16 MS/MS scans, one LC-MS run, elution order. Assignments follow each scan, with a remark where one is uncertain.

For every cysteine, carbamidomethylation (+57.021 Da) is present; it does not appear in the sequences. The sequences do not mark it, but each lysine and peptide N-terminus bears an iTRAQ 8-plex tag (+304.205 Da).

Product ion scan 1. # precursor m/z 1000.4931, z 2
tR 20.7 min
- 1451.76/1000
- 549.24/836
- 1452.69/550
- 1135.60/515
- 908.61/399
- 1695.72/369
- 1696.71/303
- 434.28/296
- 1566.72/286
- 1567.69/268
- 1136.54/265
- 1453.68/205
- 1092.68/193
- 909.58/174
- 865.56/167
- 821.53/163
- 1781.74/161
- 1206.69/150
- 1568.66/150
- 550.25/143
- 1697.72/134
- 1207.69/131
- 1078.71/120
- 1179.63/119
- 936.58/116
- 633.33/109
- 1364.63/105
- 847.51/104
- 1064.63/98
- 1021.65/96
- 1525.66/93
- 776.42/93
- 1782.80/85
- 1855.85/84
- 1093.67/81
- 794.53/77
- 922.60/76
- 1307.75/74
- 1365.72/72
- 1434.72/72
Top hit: EQSVDCRAGLEFER 55%
Peak annotations:
- b1, 434.28
- y7, 821.53
- b7, 1179.63
- b9, 1307.75
- y13, 1566.72
- y13 M+1, 1567.69

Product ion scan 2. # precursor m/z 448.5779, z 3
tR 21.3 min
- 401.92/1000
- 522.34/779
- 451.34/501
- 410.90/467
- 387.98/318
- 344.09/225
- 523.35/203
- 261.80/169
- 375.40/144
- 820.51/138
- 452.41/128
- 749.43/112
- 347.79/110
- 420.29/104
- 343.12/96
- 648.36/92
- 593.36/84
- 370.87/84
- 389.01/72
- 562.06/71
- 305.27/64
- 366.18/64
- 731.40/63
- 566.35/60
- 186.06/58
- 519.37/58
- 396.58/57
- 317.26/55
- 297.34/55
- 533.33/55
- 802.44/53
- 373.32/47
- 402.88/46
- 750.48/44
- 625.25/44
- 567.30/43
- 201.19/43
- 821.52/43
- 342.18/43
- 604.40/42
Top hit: none found

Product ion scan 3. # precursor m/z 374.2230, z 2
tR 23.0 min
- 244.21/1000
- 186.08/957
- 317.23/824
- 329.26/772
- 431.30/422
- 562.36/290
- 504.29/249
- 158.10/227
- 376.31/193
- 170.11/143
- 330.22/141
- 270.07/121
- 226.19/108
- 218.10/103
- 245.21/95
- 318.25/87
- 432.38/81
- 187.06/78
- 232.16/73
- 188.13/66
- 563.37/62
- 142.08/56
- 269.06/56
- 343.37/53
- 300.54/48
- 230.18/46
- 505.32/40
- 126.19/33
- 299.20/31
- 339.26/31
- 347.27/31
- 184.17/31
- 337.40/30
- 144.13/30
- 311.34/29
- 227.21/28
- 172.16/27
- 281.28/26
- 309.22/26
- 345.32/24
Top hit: no reliable match

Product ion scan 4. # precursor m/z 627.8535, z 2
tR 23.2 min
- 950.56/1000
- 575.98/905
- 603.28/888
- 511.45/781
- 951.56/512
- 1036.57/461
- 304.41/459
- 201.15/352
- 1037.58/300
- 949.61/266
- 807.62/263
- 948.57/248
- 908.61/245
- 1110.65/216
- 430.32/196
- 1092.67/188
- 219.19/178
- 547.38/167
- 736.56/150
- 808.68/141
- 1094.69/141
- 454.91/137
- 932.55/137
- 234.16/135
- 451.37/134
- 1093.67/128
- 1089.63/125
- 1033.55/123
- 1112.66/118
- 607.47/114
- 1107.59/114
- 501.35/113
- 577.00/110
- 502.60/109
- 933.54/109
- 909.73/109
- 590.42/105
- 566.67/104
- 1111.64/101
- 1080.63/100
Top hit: none found

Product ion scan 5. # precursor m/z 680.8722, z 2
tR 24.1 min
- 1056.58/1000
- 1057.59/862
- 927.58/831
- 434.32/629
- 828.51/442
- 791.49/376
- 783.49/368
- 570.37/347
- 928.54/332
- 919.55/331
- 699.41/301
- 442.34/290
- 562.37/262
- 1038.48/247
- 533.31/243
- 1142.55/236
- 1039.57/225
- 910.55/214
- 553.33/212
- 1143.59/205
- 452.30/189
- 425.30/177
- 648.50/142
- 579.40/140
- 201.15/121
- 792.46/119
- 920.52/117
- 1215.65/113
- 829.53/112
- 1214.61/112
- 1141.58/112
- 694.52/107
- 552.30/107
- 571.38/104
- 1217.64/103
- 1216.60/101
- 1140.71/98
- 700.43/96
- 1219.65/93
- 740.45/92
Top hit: HHLVEHER 70%; or HQEIRAM(+15.99)R 10%
Peak annotations, assuming the first:
- b1, 442.34
- y4-H2O, 552.30
- y4-NH3, 553.33
- b2-NH3, 562.37
- y4, 570.37
- y4 M+1, 571.38
- b2, 579.40
- b4, 791.49
- b4 M+1, 792.46
- y7, 919.55

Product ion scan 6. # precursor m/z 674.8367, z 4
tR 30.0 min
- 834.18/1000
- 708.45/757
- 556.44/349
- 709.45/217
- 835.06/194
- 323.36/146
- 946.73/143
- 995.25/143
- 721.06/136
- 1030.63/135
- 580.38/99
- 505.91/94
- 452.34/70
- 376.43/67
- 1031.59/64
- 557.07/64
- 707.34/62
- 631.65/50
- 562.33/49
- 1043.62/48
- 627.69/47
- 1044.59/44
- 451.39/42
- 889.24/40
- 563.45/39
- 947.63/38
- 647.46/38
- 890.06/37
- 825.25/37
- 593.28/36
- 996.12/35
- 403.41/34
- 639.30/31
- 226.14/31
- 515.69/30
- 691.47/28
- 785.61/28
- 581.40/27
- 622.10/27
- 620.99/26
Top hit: FQQPPQPEGEEDGSDGSRK 99%
Molecular formula: C100[13C]14H178N32[15N]2O41 | Precursor error: -4.5 ppm
Peak annotations:
- y4 2+, 376.43
- y1, 451.39
- b1, 452.34
- y7 2+, 505.91
- y13 3+, 556.44
- b2-H2O, 562.33
- b2, 580.38
- b2 M+1, 581.40
- b3-NH3, 691.47
- b3, 708.45
- b3 M+1, 709.45
- y11 2+, 721.06
- y12 2+, 785.61
- y13 2+, 834.18
- y15 2+, 946.73
- y16 2+, 995.25
- b6, 1030.63
- b6 M+1, 1031.59

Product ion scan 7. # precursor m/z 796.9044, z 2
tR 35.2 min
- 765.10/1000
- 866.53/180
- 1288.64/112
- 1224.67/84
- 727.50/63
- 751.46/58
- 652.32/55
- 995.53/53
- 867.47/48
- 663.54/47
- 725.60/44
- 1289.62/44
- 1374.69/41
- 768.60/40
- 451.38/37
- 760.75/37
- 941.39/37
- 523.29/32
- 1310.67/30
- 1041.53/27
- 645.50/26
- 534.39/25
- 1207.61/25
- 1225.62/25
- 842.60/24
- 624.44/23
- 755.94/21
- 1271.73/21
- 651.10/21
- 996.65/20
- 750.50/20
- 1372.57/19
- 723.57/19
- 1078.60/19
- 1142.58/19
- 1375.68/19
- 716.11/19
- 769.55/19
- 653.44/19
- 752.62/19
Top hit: no reliable match

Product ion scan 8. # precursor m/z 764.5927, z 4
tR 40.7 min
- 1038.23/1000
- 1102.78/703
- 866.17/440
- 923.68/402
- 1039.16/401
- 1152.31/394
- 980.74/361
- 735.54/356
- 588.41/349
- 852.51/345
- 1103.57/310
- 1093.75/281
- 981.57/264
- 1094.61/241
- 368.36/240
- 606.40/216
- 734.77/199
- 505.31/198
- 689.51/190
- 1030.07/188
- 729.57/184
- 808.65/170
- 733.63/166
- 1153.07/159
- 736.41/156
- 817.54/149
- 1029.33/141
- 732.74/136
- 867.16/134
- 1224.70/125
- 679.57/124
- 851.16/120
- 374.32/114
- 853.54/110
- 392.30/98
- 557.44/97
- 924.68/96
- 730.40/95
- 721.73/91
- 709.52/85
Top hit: SLTM(+15.99)VEDNDDEEEDGDELLHHHR 99%
Molecular formula: C117[13C]7H191N36[15N]O51S | Precursor error: +0.0 ppm
Peak annotations:
- b1, 392.30
- b2, 505.31
- y9 2+, 557.44
- b3-H2O, 588.41
- b3, 606.40
- y11 2+, 679.57
- y13 2+, 808.65
- y20 3+, 817.54
- y21 3+, 851.16
- b5, 852.51
- b5 M+1, 853.54
- y14 2+, 866.17
- y15 2+, 923.68
- y16 2+, 980.74
- y17 2+, 1038.23
- y18 2+, 1102.78
- y19 2+, 1152.31

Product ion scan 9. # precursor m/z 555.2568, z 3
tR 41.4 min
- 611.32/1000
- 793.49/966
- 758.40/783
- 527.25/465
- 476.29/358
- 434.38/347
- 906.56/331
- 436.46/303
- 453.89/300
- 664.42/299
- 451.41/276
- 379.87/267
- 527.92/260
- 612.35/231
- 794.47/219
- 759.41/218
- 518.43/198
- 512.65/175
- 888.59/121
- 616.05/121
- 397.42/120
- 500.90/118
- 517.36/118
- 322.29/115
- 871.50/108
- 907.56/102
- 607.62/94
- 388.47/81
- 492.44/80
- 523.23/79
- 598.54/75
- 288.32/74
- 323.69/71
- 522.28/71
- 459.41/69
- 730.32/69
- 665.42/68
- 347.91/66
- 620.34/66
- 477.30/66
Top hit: none found

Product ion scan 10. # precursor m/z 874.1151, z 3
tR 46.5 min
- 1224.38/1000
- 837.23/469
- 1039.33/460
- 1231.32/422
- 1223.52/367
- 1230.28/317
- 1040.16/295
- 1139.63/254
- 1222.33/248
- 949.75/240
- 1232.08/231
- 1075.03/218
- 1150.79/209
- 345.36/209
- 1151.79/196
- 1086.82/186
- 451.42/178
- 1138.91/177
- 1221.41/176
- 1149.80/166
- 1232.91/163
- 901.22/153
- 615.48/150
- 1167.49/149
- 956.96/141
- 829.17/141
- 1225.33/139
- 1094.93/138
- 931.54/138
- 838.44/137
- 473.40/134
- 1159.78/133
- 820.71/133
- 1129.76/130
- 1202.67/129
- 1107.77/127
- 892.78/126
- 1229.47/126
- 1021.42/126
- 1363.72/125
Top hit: EQAQM(+15.99)LQTLQEQEQAAQGLR 90%
Molecular formula: C101[13C]7H182N33[15N]O39S | Precursor error: +0.2 ppm
Peak annotations:
- y3, 345.36
- y4, 473.40
- y6, 615.48
- b15 2+, 1039.33
- b16 2+, 1075.03
- y10, 1129.76
- b17 2+, 1138.91
- b7, 1149.80
- b18 2+, 1167.49
- b19 2+, 1223.52
- b9, 1363.72

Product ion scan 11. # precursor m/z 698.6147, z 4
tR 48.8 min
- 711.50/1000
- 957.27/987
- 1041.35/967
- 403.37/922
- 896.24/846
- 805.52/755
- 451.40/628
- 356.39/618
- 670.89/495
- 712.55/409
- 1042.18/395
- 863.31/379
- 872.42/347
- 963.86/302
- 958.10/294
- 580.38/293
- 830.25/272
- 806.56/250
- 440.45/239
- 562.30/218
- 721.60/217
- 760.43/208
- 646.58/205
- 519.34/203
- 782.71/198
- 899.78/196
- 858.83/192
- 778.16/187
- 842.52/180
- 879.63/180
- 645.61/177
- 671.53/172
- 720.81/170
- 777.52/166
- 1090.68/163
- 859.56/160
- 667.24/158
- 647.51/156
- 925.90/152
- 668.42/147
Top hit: TLHPLLEDGCIEDDPAPYK 98%
Molecular formula: C110[13C]14H195N29[15N]2O39S | Precursor error: -2.2 ppm
Peak annotations:
- y3 2+, 356.39
- y5 2+, 440.45
- y1, 451.40
- b2, 519.34
- y3, 711.50
- y3 M+1, 712.55
- b10 2+, 720.81
- b11 2+, 777.52
- y4, 782.71
- y5, 879.63
- b13 2+, 899.78
- b14 2+, 957.27
- y14 2+, 963.86
- b16 2+, 1041.35
- b7-H2O, 1090.68

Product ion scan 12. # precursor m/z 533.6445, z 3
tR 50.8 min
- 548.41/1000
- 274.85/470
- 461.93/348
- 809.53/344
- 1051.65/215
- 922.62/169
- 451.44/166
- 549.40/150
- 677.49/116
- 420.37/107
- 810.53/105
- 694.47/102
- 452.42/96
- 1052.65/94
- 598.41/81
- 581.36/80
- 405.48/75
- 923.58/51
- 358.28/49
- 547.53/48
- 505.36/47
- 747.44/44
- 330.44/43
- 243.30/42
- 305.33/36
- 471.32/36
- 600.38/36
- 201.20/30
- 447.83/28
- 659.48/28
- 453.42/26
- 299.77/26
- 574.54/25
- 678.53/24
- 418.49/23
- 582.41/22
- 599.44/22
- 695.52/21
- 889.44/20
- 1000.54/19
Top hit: FELDIEPK 95%
Molecular formula: C60[13C]14H119N15[15N]2O21 | Precursor error: -3.8 ppm
Peak annotations:
- y2 2+, 274.85
- b4 2+, 405.48
- y1, 451.44
- b5 2+, 461.93
- y2, 548.41
- y2 M+1, 549.40
- y7 2+, 574.54
- b2, 581.36
- b2 M+1, 582.41
- y3-H2O, 659.48
- y3, 677.49
- y3 M+1, 678.53
- b3, 694.47
- b3 M+1, 695.52
- b4, 809.53
- b4 M+1, 810.53
- b5, 922.62
- b5 M+1, 923.58
- b6, 1051.65
- b6 M+1, 1052.65

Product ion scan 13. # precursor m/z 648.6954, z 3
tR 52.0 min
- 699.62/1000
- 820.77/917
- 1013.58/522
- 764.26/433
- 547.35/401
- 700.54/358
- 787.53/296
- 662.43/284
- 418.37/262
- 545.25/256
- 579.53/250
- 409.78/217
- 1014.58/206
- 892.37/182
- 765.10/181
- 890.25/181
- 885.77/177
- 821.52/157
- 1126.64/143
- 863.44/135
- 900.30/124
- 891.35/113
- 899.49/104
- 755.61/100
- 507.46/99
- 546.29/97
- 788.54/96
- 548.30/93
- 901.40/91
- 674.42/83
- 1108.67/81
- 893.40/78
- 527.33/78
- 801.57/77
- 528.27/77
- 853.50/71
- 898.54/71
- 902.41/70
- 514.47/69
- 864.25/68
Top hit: IEDRIPELEQLER 99%
Molecular formula: C77[13C]7H142N23[15N]O28 | Precursor error: +0.7 ppm
Peak annotations:
- b4 2+, 409.78
- b1, 418.37
- y8 2+, 507.46
- y4-H2O, 527.33
- y4, 545.25
- y4 M+1, 546.29
- b2, 547.35
- b2 M+1, 548.30
- b7 2+, 579.53
- b3, 662.43
- y5, 674.42
- y11 2+, 699.62
- b10-H2O 2+ or y12-NH3 2+, 755.61
- y12 2+ or b10 2+, 764.26
- y6, 787.53
- y6 M+1, 788.54
- b4-NH3, 801.57
- b11 2+, 820.77
- b12 2+, 885.77
- y7-H2O, 898.54
- y7-NH3, 899.49
- y8, 1013.58
- y8 M+1, 1014.58
- y9-H2O, 1108.67
- y9, 1126.64

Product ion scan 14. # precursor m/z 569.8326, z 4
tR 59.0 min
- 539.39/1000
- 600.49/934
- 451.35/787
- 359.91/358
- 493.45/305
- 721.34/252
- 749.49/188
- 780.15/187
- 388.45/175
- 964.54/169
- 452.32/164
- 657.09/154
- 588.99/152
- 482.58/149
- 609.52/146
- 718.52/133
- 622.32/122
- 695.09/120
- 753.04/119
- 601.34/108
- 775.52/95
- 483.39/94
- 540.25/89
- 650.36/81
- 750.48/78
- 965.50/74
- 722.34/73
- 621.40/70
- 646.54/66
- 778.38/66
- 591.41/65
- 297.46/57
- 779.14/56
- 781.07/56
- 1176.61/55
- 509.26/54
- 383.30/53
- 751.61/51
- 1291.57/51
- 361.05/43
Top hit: M(+15.99)GLVDQLVDPLGPGIK 99%
Molecular formula: C88[13C]14H174N24[15N]2O29S | Precursor error: -2.6 ppm
Peak annotations:
- y4 2+, 359.91
- y5 2+, 388.45
- y1, 451.35
- y7 2+, 493.45
- b2, 509.26
- b7 2+, 539.39
- b8 2+, 588.99
- y9-H2O 2+, 591.41
- y9 2+, 600.49
- y3, 621.40
- b3, 622.32
- b9 2+, 646.54
- y10 2+, 657.09
- b10 2+, 695.09
- y4, 718.52
- b4 or y11 2+, 721.34
- y5, 775.52
- y12 2+, 778.38
- b12 2+, 780.15
- b6, 964.54
- b6 M+1, 965.50
- b8, 1176.61
- b9, 1291.57

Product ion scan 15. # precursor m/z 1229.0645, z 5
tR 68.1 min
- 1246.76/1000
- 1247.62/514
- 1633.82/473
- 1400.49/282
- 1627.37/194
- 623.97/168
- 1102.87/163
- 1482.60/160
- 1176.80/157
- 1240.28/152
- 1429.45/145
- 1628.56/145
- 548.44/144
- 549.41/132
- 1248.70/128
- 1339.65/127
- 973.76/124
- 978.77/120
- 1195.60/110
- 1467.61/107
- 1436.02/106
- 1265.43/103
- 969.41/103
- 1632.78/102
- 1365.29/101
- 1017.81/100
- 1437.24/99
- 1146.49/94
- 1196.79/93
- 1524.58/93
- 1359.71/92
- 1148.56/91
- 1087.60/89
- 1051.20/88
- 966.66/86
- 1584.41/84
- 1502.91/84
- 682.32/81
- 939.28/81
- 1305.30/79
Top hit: no confident match

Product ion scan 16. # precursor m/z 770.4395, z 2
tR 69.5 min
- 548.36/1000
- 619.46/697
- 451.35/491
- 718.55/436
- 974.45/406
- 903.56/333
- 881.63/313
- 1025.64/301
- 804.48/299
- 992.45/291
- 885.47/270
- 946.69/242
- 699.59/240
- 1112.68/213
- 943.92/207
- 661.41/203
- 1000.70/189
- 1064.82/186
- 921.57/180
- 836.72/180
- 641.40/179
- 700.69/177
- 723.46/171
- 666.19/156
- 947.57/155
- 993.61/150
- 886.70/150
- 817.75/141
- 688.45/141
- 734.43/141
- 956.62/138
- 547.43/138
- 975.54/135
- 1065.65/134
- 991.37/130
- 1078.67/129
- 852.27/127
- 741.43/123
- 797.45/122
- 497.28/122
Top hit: not identified

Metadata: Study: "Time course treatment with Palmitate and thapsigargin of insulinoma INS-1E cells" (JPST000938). Sample: Rattus rattus. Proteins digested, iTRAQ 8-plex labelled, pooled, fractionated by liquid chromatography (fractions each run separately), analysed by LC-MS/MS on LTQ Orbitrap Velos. Sample conditions: material: INS-1E insulinoma cells; strain: INS-1E. Digestion enzyme: trypsin. Data were collected with CID fragmentation on LTQ Orbitrap Velos. Low-resolution MS/MS; allow 0.5 m/z on fragment masses.